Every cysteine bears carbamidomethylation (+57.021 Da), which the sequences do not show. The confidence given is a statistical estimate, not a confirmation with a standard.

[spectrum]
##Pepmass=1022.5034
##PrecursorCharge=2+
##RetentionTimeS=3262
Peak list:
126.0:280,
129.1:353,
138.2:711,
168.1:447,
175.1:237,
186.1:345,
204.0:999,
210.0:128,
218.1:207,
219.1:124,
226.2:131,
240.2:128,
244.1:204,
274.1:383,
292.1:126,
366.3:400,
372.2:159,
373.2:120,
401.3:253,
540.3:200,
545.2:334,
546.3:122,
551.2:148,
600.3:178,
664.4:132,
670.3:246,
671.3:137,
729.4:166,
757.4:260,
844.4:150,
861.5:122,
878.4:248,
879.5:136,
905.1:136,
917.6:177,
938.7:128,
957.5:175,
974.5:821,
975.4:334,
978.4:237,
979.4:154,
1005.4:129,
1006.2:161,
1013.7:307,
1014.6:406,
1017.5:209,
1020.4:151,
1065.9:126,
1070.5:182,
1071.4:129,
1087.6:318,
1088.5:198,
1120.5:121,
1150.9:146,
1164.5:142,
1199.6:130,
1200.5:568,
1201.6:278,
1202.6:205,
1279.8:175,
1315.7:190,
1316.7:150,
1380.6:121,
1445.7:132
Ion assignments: 175.1 (y1 +R); 401.3 (y3 +LL); 670.3 (y6 +PGD); 757.4 (y7 +S); 917.6 (y8 +C); 974.5 (y9 +G); 1087.6 (y10 +L); 1200.5 (y11 +L); 1315.7 (y12 +D); 372.2 (b3 +KQD); 600.3 (b5 +LD); 729.4 (b6 +E); 844.4 (b7 +D); 957.5 (b8 +L); 1070.5 (b9 +L); 240.2 (b2-NH3); 1013.7 (parent-H2O²⁺); 671.3 (y6+i); 975.4 (y9+i); 1071.4 (b9+i); 1088.5 (y10+i); 1201.6 (y11+i); 1316.7 (y12+i)
Sequence: KQDLDEDLLGCSPGDLLR
Estimated confidence: 99%
Explained intensity: 38%
Backbone bonds with an ion: 11 of 17
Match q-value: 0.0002
Protein: Follistatin-related protein 4 (FSTL4, Q6MZW2)
Species: Homo sapiens
Neutral mass: 2042.992 Da

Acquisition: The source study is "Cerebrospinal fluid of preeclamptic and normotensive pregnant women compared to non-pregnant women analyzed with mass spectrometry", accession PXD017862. The specimen is from Homo sapiens. Experimental condition: material: cerebrospinal fluid. Digestion protease: trypsin. MS instrument: Orbitrap Fusion Lumos. Fragments were measured at unit resolution, so match them within 0.5 m/z.